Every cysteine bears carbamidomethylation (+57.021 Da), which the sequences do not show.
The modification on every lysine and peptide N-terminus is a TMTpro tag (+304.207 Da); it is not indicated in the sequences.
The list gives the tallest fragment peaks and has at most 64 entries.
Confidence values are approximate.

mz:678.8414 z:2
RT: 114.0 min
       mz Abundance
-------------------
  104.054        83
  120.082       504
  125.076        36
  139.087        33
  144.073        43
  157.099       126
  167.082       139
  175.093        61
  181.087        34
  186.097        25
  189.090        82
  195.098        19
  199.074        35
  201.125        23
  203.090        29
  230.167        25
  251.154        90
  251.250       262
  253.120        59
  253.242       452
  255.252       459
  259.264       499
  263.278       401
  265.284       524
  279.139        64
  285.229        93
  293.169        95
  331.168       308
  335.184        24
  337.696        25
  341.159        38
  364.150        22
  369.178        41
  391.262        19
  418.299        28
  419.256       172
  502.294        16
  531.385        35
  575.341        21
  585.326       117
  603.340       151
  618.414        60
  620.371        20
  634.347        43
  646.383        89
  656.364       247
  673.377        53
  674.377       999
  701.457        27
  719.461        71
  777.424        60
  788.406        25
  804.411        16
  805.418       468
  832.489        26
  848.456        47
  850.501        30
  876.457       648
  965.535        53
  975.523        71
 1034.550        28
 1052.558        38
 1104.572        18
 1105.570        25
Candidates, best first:
* NPSAMAVESF (99%)
Mods: only the fixed ones | Chemical formula: C53[13C]7H94N12[15N]2O19S | Theoretical neutral mass: 1355.6716 Da | Precursor error: -2.5 ppm | Share of listed intensity explained: 45% | Cleavages seen: 7 of 9 | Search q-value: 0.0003 | Species: Cricetulus griseus | Specificity: one end was not made by the enzyme | Residues the ladder does not order: P2-S3, S9-F10
Peak identities:
mz,ion
253.120,y2
419.256,b1
603.340,b3
674.377,b4
805.418,b5
876.457,b6
975.523,b7
1104.572,b8
364.150,y3-H2O
585.326,b3-H2O
656.364,b4-H2O
391.262,a1
575.341,a3
646.383,a4
777.424,a5
848.456,a6
104.054,immonium M
120.082,immonium F

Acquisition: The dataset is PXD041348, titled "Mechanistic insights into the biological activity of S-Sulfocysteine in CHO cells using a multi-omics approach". Species: Cricetulus griseus. The sample: run type: fraction series; strain: CHO-K1 GS; material: cells; extract: tryptic peptides, high pH reversed-phase fraction; fraction: fraction 2. Protein cleavage by trypsin. The mass spectrometer was timsTOF Pro.